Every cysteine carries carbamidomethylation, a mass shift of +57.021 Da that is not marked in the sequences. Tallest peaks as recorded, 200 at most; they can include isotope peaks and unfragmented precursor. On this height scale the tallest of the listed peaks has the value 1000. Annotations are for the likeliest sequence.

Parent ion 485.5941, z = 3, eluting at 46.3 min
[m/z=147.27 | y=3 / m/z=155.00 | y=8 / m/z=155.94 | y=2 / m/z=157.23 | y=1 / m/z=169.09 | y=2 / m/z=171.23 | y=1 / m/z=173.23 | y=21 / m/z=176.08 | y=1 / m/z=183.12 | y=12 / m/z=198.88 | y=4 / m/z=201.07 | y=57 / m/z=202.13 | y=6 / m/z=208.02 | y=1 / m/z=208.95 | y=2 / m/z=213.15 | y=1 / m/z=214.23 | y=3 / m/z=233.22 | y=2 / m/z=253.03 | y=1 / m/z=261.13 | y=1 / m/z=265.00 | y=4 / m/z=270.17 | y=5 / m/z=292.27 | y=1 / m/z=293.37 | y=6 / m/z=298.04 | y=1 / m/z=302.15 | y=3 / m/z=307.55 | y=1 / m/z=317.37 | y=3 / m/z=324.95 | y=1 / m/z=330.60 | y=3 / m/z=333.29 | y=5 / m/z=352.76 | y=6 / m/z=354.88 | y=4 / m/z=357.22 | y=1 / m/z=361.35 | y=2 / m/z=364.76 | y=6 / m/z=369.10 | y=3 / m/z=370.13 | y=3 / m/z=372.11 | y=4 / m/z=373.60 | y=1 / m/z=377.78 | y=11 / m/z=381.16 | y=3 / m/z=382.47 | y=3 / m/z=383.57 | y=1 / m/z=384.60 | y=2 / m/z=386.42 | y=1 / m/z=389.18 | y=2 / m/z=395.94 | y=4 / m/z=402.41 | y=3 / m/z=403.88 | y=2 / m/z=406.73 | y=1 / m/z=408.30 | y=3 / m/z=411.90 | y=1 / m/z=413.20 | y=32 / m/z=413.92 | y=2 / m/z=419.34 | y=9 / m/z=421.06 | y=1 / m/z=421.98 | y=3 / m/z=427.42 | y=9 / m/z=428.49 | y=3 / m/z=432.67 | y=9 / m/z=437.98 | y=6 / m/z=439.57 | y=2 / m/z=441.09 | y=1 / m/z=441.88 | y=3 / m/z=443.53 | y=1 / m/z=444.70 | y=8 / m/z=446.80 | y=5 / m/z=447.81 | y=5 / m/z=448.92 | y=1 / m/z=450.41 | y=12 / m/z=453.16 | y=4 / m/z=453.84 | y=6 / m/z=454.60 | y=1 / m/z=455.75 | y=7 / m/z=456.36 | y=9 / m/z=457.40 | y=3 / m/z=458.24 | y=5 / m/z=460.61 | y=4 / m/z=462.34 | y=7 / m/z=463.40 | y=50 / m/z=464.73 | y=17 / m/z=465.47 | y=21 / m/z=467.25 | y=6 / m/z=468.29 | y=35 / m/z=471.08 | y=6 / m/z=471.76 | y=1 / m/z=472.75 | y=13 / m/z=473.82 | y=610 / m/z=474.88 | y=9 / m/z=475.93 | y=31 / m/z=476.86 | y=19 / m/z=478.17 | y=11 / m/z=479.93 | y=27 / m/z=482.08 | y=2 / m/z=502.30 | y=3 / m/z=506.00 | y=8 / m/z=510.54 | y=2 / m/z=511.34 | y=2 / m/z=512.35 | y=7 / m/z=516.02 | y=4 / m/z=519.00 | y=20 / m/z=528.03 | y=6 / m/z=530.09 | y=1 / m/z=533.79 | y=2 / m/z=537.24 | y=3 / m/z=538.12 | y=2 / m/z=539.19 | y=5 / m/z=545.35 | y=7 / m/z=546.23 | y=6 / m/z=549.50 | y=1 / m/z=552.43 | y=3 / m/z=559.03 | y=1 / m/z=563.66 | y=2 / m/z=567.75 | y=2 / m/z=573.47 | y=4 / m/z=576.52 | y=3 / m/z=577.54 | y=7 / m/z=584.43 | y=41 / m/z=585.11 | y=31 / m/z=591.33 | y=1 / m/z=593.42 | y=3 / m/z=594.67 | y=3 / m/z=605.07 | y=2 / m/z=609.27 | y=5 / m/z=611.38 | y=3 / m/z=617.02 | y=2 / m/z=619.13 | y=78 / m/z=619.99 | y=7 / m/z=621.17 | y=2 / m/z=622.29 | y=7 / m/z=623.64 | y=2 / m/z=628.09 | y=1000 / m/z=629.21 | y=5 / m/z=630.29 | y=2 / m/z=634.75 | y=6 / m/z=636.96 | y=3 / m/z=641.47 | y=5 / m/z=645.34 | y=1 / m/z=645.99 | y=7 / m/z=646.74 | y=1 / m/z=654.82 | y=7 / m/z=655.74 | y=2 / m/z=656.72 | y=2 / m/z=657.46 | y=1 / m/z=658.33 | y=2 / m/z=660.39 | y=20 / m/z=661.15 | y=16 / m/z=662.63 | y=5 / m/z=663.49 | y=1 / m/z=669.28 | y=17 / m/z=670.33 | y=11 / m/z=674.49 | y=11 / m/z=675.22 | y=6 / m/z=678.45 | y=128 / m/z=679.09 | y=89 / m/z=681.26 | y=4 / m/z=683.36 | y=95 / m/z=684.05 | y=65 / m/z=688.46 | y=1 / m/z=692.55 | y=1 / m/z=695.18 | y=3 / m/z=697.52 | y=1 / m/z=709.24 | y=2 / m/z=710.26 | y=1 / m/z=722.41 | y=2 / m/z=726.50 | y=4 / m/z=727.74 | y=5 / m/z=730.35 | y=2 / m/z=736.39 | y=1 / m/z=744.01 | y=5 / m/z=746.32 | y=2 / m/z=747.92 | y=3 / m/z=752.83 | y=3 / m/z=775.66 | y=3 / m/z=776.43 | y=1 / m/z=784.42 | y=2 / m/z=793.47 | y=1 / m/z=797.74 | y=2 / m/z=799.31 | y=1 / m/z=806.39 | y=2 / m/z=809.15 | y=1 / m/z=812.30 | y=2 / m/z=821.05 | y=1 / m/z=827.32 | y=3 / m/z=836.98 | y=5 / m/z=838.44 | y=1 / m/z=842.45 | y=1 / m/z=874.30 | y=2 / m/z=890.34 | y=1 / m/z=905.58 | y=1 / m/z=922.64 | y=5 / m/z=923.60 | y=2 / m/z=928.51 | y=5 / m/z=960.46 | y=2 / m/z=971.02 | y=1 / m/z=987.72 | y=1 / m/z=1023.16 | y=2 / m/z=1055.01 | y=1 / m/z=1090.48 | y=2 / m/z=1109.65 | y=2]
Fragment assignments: 173.23 [a2], 201.07 [b2], 463.40 [y7²⁺], 479.93 [p-H2O³⁺], 519.00 [y8-H2O²⁺], 584.43 [y9²⁺], 628.09 [y10²⁺], 678.45 [y11²⁺]
Sequence: VTSLENHEVLWK
Match probability: 85%
Modifications: none | Theoretical neutral mass: 1453.7565 Da | Error: +2.7 ppm | Explained intensity: 43% | Bond coverage: 4 of 11 | Measured neutral mass: 1453.760 Da

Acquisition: Taxon: Oncorhynchus mykiss. The study measures proteome changes in rainbow trout eggs across the oocyte-to-zygote transition using label-free quantification. Eggs from six females were sampled unfertilized and at 50 min, 200 min and 15 h after fertilization. The sample: material: egg; extract: 1% SDS lysate, in-gel trypsin digest. Cleavage enzyme: trypsin. The instrument in this experiment was LTQ Orbitrap Elite; ions were fragmented by CID. MS2 resolution: low (0.5 m/z tolerance).